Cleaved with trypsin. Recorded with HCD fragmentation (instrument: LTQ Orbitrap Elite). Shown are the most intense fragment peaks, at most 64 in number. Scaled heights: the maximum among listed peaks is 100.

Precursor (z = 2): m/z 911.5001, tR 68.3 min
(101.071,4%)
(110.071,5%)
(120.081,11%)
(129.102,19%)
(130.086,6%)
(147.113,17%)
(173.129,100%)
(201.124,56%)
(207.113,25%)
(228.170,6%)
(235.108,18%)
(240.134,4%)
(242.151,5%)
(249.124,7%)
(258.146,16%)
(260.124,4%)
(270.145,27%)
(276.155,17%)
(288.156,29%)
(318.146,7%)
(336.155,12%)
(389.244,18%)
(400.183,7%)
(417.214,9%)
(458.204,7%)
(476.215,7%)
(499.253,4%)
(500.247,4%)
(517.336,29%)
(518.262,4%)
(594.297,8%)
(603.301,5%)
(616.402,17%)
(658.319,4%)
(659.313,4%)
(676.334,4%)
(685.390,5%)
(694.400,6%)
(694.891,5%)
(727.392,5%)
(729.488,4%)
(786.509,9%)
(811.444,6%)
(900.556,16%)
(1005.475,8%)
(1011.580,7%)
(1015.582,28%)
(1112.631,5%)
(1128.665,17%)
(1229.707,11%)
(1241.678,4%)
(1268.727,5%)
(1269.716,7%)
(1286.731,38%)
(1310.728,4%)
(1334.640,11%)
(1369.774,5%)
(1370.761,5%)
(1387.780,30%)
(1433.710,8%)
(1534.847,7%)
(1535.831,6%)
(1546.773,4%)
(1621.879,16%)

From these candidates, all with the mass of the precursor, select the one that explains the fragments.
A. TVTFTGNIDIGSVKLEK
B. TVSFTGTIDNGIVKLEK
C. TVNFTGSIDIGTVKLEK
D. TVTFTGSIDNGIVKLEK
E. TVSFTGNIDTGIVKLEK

B, which is TVSFTGTIDNGIVKLEK. b and y ion matches: 8 for A, 19 for B, 8 for C, 13 for D and 16 for E.

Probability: 99%
Identified fragments: 120.08 imm(F); 129.10 y1-H2O; 130.09 y1-NH3; 147.11 y1; 173.13 a2; 201.12 b2; 207.11 SF-CO internal; 228.17 VK internal; 235.11 SF internal; 249.12 FT internal; 258.15 y2-H2O; 260.12 TGT internal; 270.15 b3-H2O; 276.16 y2; 288.16 b3; 318.15 SFT-H2O internal; 336.16 SFT internal; 389.24 y3; 400.18 IDNG internal; 417.21 b4-H2O; 517.34 y4; 518.26 b5-H2O; 616.40 y5; 676.33 b7-H2O; 685.39 y13-H2O²⁺; 694.40 y13²⁺; 729.49 y6; 786.51 y7; 811.44 y15²⁺; 900.56 y8; 1015.58 y9; 1128.67 y10; 1229.71 y11; 1268.73 y12-H2O; 1269.72 y12-NH3; 1286.73 y12; 1369.77 y13-H2O; 1370.76 y13-NH3; 1387.78 y13; 1534.85 y14; 1621.88 y15